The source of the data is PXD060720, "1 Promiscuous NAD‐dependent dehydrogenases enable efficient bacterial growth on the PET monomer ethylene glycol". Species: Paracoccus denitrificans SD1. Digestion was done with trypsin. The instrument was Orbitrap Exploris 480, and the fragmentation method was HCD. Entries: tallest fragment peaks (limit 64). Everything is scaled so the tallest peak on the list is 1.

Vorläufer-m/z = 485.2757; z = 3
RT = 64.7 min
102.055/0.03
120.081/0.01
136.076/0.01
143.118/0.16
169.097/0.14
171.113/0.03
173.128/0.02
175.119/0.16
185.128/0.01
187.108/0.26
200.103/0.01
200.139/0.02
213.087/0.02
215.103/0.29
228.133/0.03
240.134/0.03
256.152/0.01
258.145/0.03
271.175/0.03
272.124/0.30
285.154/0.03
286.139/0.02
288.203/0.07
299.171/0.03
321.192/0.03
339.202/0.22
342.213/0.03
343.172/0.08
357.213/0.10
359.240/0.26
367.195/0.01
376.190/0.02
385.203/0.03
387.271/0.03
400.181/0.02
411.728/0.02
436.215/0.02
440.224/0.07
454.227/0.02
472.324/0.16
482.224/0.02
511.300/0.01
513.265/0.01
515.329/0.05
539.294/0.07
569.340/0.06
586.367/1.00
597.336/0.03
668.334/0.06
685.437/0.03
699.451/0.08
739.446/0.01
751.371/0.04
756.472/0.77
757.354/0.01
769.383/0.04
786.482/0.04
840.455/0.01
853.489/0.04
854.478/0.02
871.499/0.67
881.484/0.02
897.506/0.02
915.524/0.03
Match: RADPVETVAQVLR
P(correct): 99%
Error: +0.3 ppm
Matched intensity: 33%
Bond coverage: 10 of 12
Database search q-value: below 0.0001
Source protein: Phospholipid/glycerol acyltransferase (Pden_2936, A1B676)
Species: Paracoccus denitrificans
Order not fixed by the main ion series: R1-D3
What each peak is: y5 = 586.367, y1 = 175.119, b3 = 343.172, b4 = 440.224, y2 = 288.203, b5 = 539.294, y5-NH3 = 569.340, b6 = 668.334, y4 = 515.329, b7 = 769.383, b7-H2O = 751.371, y7 = 786.482, int VAQ = 299.171, y6 = 685.437, y3 = 387.271, imm(E) = 102.055, y2-NH3 = 271.175, y8 = 915.524, b7-H2O(2+) = 376.190, y8-H2O = 897.506, a5 = 511.300